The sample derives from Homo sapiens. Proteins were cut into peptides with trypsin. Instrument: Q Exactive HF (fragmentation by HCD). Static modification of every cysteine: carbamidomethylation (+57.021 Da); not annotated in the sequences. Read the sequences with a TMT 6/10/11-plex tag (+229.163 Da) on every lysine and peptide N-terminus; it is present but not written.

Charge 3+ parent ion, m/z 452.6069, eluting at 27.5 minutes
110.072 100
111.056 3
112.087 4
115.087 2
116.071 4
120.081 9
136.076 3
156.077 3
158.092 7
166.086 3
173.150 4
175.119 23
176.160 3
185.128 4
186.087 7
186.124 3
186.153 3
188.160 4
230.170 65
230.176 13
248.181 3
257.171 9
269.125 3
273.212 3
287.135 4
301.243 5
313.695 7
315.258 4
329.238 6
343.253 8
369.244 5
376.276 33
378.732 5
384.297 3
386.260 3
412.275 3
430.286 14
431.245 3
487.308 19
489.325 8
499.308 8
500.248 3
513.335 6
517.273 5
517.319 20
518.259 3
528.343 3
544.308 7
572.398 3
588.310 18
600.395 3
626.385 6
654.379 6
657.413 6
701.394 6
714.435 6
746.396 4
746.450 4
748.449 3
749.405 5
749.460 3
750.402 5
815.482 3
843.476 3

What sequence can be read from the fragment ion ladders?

With m/z 452.6069 and charge 3+, the precursor has a neutral mass of 1354.799 Da.

b series from the N-terminal end, starting value H+ (1.007):
b1 329.238: +328.231 = V with the terminal +229.16
b2 430.286: +101.048 = T
b3 487.308: +57.022 = G
b4 600.395: +113.087 = L/I
b5 657.413: +57.018 = G
b6 714.435: +57.022 = G
b7 843.476: +129.041 = E
Gap from the last b ion to MH+ - H2O: 494.32 = a gap, perhaps H + K(+229.16)

From these steps alone: VTGLGGE{494.32}. L = Leu or Ile.

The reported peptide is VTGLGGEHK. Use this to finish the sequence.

HK(+229.16) weighs 494.317, for the gap of 494.32.
Calculated mass 1354.797 Da; observed 1354.799 Da.

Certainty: 99%
Fragment ions:
m/z 110.072: imm. H
m/z 230.170: tag ion
m/z 257.171: y2^2
m/z 301.243: a1
m/z 329.238: b1
m/z 376.276: y1
m/z 412.275: b2-H2O
m/z 430.286: b2
m/z 487.308: b3
m/z 513.335: y2
m/z 572.398: a4
m/z 600.395: b4
m/z 657.413: b5
m/z 714.435: b6
m/z 815.482: a7
m/z 843.476: b7